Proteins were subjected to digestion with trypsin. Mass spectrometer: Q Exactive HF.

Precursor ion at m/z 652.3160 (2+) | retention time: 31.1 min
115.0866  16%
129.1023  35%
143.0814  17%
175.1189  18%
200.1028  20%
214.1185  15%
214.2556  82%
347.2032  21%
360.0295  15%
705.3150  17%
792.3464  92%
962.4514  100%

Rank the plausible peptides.
AAAQGISNEDATR
Certainty: 0.99

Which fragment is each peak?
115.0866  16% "a2+"
129.1023  35% "unknown"
143.0814  17% "b2+"
175.1189  18% "y1+"
200.1028  20% "int(AQ)"
214.1185  15% "b3+"
214.2556  82% "unknown"
347.2032  21% "y3+"
360.0295  15% "unknown"
705.3150  17% "y6+"
792.3464  92% "y7+"
962.4514  100% "y9+"

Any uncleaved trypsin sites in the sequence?
No.

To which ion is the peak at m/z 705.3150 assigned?
mz=705.3150; ion=y6+; description=the last 6 residues (NEDATR), charge 1+

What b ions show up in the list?
b2 and b3.

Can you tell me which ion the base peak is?
The m/z 962.4514 peak is y9+, meaning the last 9 residues (GISNEDATR), charge 1+.